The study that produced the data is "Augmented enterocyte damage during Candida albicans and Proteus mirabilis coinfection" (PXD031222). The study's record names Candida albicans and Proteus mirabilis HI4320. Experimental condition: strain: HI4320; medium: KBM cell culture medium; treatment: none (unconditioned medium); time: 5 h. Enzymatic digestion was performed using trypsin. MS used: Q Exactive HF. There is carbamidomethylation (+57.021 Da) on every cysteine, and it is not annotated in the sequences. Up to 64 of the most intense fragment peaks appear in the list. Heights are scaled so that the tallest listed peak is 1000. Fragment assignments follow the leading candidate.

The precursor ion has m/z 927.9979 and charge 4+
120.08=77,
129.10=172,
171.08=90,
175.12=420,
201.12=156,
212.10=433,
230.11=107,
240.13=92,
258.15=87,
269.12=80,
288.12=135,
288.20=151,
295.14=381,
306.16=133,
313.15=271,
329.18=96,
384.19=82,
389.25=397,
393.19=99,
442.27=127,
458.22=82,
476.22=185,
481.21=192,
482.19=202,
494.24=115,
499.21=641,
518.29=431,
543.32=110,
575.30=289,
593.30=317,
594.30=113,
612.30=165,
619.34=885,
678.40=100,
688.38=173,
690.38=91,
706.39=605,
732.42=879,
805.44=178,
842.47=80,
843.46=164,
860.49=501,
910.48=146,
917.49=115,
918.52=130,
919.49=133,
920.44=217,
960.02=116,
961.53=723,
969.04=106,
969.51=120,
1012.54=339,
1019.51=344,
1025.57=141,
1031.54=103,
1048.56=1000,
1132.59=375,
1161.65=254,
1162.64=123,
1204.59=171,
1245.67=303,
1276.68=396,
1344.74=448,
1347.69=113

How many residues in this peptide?
It contains 34 residues.

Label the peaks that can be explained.
175.12 = y1 | 288.20 = y2 | 389.25 = y3 | 518.29 = y4 | 619.34 = y5 | 732.42 = y6 | 860.49 = y7 | 961.53 = y8 | 1048.56 = y9 | 1161.65 = y10 | 1276.68 = y11 | 258.15 = b2 | 329.18 = b3 | 442.27 = b4 | 543.32 = b5 | 690.38 = b6 | 920.44 = b8 | 1019.51 = b9 | 1132.59 = b10 | 1245.67 = b11 | 1344.74 = b12 | 919.49 = b17^2+ | 1025.57 = b19^2+ | 842.47 = y7-18 | 843.46 = y7-17 | 1031.54 = y9-17 | 240.13 = b2-18 | 910.48 = b17-18^2+ | 960.02 = b18-18^2+ | 201.12 = TV internal | 212.10 = PN internal | 230.11 = TQ internal | 288.12 = TAD internal | 295.14 = PNT-18 internal | 306.16 = PAH internal | 313.15 = PNT internal | 384.19 = PNTA internal | 393.19 = PAHS internal | 494.24 = PAHST internal | 499.21 = PNTAD internal | 593.30 = PAHSTV internal | 612.30 = PNTADL internal | 120.08 = F immonium

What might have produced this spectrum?
KEALTFDDVLLVPAHSTVLPNTADLSTQLTETIR 0.99

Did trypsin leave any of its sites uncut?
Count: 1. Location: after K1.

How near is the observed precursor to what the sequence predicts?
The mass error is +0.1 ppm, as the calculated m/z is 927.9978.

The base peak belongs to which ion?
The annotation at m/z 1048.56 is y9, which stands for the last 9 residues (STQLTETIR), charge 1+.

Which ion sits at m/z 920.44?
m/z 920.44 corresponds to b8, i.e. the first 8 residues (KEALTFDD), charge 1+.